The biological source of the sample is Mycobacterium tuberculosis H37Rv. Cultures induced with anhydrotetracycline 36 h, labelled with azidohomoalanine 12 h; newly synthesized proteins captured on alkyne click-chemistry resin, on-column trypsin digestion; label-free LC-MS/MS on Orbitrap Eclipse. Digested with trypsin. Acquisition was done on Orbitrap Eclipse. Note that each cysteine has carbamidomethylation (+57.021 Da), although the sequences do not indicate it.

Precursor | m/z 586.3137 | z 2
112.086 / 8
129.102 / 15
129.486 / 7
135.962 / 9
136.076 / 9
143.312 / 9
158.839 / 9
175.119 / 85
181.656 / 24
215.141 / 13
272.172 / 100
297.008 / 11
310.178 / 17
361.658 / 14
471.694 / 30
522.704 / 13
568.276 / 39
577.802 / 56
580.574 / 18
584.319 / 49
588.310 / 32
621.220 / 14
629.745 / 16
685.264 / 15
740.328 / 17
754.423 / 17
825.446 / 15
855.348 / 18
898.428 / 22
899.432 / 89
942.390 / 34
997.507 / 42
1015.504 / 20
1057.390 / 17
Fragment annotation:
  175.12 y(1) +R
  588.31 y(6)
  1015.50 y(10)
  584.32 b(5)
  754.42 b(7) +AV
  825.45 b(8) +A
  997.51 b(10) +GD
  577.80 precursor-NH3^2+
  112.09 immonium R-NH3
Suggested sequence: RLAQDAVAGDR
Confidence: firm, 99%
Calculated mass: 1170.6105 Da; Mass error: +2.0 ppm; Bond coverage: 5 of 10; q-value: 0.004; Neutral mass: 1170.613 Da; Stretches of unproven order: L2-D5, A6-V7, G9-D10